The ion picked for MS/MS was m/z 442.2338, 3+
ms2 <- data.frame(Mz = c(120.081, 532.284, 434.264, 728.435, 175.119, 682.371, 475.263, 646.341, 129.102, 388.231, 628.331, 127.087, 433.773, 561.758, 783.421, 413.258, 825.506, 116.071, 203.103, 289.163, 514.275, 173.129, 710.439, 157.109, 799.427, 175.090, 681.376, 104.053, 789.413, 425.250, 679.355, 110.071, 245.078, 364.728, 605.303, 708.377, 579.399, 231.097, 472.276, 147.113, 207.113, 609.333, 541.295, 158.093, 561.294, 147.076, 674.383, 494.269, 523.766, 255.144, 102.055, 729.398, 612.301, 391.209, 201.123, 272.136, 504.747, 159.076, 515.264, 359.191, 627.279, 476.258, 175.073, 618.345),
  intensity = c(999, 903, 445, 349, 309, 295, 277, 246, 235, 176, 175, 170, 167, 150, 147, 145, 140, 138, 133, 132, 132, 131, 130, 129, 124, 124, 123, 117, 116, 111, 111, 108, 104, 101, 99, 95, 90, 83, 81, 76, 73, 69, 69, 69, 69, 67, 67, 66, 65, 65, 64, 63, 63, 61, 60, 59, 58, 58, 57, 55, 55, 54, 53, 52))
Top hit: KTEISSFGSVNR (prob. 99%)
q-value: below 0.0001
From protein: DNA topoisomerase (ATP-hydrolyzing) (Amuc_0128, B2ULS8)
Species: Akkermansia muciniphila
Stretches of unproven order: K1-E3
Fragment ions: 175.12 y1 | 289.16 y2 | 388.23 y3 | 475.26 y4 | 532.28 y5 | 679.36 y6 | 359.19 b3 | 472.28 b4 | 646.34 b6 | 157.11 y1-H2O | 158.09 y1-NH3 | 272.14 y2-NH3 | 514.28 y5-H2O | 515.26 y5-NH3 | 541.30 b5-H2O | 628.33 b6-H2O | 618.35 a6 | 147.08 int. SS-CO | 173.13 int. IS-CO | 175.07 int. SS | 201.12 int. IS | 203.10 int. TE-CO | 231.10 int. TE | 102.06 Imm-E | 120.08 Imm-F

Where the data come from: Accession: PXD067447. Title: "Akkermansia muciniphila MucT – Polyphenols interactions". Taxon: Akkermansia muciniphila ATCC BAA-835. Sample conditions: strain: MucT (ATCC BAA-835); material: cells; medium: basal medium; treatment: vehicle control; time: 21 h. The proteins had been digested by trypsin. Which instrument and fragmentation? Orbitrap Exploris 480 and HCD.